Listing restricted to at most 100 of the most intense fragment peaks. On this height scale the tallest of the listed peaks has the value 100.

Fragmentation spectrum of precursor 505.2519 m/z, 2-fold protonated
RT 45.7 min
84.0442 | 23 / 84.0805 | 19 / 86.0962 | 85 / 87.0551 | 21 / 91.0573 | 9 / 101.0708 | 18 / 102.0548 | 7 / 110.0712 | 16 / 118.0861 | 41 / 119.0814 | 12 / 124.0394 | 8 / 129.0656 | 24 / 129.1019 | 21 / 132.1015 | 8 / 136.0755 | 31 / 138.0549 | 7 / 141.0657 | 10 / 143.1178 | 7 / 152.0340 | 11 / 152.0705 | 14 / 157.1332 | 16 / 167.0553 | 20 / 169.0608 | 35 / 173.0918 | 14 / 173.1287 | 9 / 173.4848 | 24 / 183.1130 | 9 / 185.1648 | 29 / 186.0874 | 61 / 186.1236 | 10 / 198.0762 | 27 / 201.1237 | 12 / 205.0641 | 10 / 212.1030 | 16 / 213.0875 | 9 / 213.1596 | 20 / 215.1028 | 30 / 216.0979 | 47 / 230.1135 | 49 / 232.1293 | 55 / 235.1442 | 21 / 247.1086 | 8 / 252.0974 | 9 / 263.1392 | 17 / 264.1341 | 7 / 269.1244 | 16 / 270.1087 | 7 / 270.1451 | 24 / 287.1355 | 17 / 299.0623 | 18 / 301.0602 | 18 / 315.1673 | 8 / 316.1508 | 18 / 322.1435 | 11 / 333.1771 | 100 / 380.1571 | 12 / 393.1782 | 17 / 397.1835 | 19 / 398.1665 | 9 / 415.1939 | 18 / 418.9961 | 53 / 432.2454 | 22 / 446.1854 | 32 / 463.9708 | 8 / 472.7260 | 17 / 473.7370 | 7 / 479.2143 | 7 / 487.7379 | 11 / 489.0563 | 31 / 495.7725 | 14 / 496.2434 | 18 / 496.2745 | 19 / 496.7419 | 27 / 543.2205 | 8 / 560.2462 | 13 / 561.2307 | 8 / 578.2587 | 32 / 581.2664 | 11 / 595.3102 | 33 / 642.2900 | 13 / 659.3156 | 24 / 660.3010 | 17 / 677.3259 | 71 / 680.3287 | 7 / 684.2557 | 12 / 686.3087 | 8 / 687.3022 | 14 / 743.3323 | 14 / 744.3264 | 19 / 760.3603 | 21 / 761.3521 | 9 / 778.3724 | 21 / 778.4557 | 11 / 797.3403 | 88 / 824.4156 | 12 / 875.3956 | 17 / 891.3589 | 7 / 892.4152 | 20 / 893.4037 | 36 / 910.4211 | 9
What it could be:
  GQTQYVTNV (98%)
Molecular formula: C43H68N12O16
Theoretical neutral mass: 1008.4876 Da
Matched intensity: 44%
Bond coverage: 7 of 8
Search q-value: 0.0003
Taxon: Homo sapiens
Precursor neutral mass: 1008.489 Da
Order not shown by the fragments: G1-Q2
Peak annotations: 118.0861 -> y1; 232.1293 -> y2; 333.1771 -> y3; 432.2454 -> y4; 595.3102 -> y5; 824.4156 -> y7; 186.0874 -> b2; 287.1355 -> b3; 415.1939 -> b4; 578.2587 -> b5; 677.3259 -> b6; 778.3724 -> b7; 892.4152 -> b8; 215.1028 -> y2-NH3; 315.1673 -> y3-H2O; 316.1508 -> y3-NH3; 169.0608 -> b2-NH3; 269.1244 -> b3-H2O; 270.1087 -> b3-NH3; 397.1835 -> b4-H2O; 398.1665 -> b4-NH3; 560.2462 -> b5-H2O; 561.2307 -> b5-NH3; 659.3156 -> b6-H2O; 660.3010 -> b6-NH3; 760.3603 -> b7-H2O; 761.3521 -> b7-NH3; 875.3956 -> b8-NH3; 496.2434 -> prec-H2O 2+; 496.7419 -> prec-NH3 2+; 393.1782 -> int(TQY); 84.0442 -> immonium Q-NH3; 87.0551 -> immonium N; 101.0708 -> immonium Q; 136.0755 -> immonium Y

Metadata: Origin (species): Homo sapiens. Experimental condition: run type: fraction series; strain: SK-N-MC expressing HLA-A*02:01; material: cells; health: Ewing sarcoma; treatment: interferon gamma; dose: 100 IU/mL; time: 24 h; extract: HLA class I peptides (bb7.2 immunoprecipitation); fraction: 2. No protease step here; the peptides were measured undigested. Measured on Orbitrap Fusion (HCD).